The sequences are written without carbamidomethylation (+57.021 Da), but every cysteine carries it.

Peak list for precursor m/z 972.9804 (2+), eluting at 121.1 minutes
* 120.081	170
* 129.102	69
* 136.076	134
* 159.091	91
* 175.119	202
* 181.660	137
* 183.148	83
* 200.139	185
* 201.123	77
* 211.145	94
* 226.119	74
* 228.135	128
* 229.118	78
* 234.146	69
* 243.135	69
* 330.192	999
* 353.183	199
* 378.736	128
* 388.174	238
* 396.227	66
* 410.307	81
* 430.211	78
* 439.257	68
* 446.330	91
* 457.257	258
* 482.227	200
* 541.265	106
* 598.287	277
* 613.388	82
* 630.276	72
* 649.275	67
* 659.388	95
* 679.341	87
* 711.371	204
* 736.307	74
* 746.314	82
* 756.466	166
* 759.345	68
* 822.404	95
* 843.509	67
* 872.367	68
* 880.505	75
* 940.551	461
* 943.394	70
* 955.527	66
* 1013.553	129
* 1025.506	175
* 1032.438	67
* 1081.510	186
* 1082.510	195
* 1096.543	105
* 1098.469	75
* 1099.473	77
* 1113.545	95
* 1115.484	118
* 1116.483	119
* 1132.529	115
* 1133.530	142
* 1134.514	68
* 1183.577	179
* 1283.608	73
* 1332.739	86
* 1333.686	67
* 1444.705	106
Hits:
  GSAATLGGFSAWQLGGSYSK [probable, 90%]
Elemental formula: C87H129N23O28
Theoretical neutral mass: 1943.9377 Da
Intensity explained: 22%
Bond coverage: 8 of 19
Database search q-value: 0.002
Protein: Lipoprotein LpqN (lpqN, O53780)
Protein positions: 157-176
Protein's organism: Mycobacterium tuberculosis
Observed mass: 1943.946 Da
Order not shown by the fragments: G1-L6, G7-F9, W12-Q13, G16-Y18, S19-K20
Ions assigned:
* 120.081	170 <imm(F)>
* 129.102	69 <y(1)-H2O+>
* 136.076	134 <imm(Y)>
* 159.091	91 <imm(W)>
* 175.119	202 <unassigned>
* 181.660	137 <unassigned>
* 183.148	83 <unassigned>
* 200.139	185 <unassigned>
* 201.123	77 <unassigned>
* 211.145	94 <unassigned>
* 226.119	74 <unassigned>
* 228.135	128 <internal-LGG>
* 229.118	78 <unassigned>
* 234.146	69 <y(2)+>
* 243.135	69 <unassigned>
* 330.192	999 <unassigned>
* 353.183	199 <unassigned>
* 378.736	128 <unassigned>
* 388.174	238 <unassigned>
* 396.227	66 <unassigned>
* 410.307	81 <unassigned>
* 430.211	78 <unassigned>
* 439.257	68 <unassigned>
* 446.330	91 <unassigned>
* 457.257	258 <unassigned>
* 482.227	200 <unassigned>
* 541.265	106 <y(5)+>
* 598.287	277 <y(6)+>
* 613.388	82 <unassigned>
* 630.276	72 <unassigned>
* 649.275	67 <unassigned>
* 659.388	95 <unassigned>
* 679.341	87 <unassigned>
* 711.371	204 <y(7)+>
* 736.307	74 <unassigned>
* 746.314	82 <unassigned>
* 756.466	166 <unassigned>
* 759.345	68 <unassigned>
* 822.404	95 <y(8)-NH3+>
* 843.509	67 <unassigned>
* 872.367	68 <unassigned>
* 880.505	75 <unassigned>
* 940.551	461 <unassigned>
* 943.394	70 <unassigned>
* 955.527	66 <unassigned>
* 1013.553	129 <unassigned>
* 1025.506	175 <y(9)+>
* 1032.438	67 <unassigned>
* 1081.510	186 <unassigned>
* 1082.510	195 <unassigned>
* 1096.543	105 <y(10)+>
* 1098.469	75 <unassigned>
* 1099.473	77 <unassigned>
* 1113.545	95 <unassigned>
* 1115.484	118 <unassigned>
* 1116.483	119 <unassigned>
* 1132.529	115 <unassigned>
* 1133.530	142 <unassigned>
* 1134.514	68 <unassigned>
* 1183.577	179 <y(11)+>
* 1283.608	73 <unassigned>
* 1332.739	86 <unassigned>
* 1333.686	67 <unassigned>
* 1444.705	106 <y(14)+>

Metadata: organism=Mycobacterium tuberculosis H37Rv. Proteins were cut into peptides with trypsin. MS used: Orbitrap Eclipse.